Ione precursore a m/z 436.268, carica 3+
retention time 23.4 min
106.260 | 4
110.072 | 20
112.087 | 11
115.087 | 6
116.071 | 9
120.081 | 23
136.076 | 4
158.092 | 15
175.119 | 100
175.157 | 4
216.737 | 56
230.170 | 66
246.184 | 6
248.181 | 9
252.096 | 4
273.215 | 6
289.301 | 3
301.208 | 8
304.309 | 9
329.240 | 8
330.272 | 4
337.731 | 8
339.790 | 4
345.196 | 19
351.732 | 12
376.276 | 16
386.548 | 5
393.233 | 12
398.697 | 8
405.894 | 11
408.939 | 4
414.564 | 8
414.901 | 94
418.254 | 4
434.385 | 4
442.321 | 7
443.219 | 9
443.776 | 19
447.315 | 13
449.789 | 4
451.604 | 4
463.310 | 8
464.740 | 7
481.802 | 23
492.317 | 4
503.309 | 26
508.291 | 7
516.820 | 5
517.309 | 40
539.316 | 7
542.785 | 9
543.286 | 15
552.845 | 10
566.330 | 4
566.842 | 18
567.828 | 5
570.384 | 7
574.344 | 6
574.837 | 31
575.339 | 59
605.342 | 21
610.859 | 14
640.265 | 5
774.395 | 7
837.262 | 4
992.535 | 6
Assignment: (+229.16)-DK(+229.16)PSFVR
How sure: secure
Molecular formula: C54[13C]8H101N13[15N]2O15 | Matched intensity: 38% | Cleavages seen: 6 of 6 | Protein: Protein unc-45 homolog A (Unc45a, Q32PZ3)
What each peak is: 112.087 Imm-R-NH3; 120.081 Imm-F; 158.092 y1-NH3; 175.119 y1; 230.170 tag ion; 345.196 b1; 351.732 b2 2+; 443.776 b4 2+; 481.802 y6 2+; 508.291 y4; 517.309 b5 2+; 566.842 b6 2+; 605.342 y5

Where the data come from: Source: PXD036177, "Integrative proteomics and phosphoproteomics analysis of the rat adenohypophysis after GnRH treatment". Species: Rattus norvegicus. Sample details: material: adenohypophysis; multiplexed conditions: negative control and GnRH (gonadorelin) treated. Peptides were generated by digestion with trypsin. The spectra come from Q Exactive HF, and fragmentation was by HCD.